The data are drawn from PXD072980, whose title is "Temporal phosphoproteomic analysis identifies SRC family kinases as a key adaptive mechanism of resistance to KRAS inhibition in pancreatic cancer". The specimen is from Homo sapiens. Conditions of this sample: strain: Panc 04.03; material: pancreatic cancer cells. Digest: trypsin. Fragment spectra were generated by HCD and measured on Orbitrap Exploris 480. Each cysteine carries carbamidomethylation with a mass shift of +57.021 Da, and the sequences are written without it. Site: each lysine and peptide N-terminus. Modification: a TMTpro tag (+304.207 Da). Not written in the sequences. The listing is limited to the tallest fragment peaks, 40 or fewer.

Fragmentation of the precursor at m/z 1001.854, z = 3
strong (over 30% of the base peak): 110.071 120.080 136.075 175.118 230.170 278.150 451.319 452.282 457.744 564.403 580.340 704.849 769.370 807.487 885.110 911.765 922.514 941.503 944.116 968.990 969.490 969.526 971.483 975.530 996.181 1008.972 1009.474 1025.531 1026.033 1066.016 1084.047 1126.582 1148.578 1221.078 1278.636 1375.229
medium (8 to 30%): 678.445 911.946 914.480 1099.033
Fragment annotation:
- y1, 451.319
- b9^2, 704.849
- y5, 922.514
- imm(Y), 136.075
- b4^2, 457.744
- y4, 807.487
- precursor-17^3, 996.181
- b10^2, 769.370
- imm(F), 120.080
- y2, 564.403
- y3, 678.445
- b16^2, 1099.033
- b4, 914.480
Best hit: Y(+79.97)LPRPANPDEIGNFIDENLK
Confidence: 90%
Alternative assignments: none found
Modified residues: phosphorylation on Y1
Monoisotopic mass: 3002.5400 Da
Matched intensity: 31%
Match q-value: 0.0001
From protein: Cadherin-1 (CDH1, P12830)
Residues the ladder does not order: Y1-R4, P5-D9, I11-I15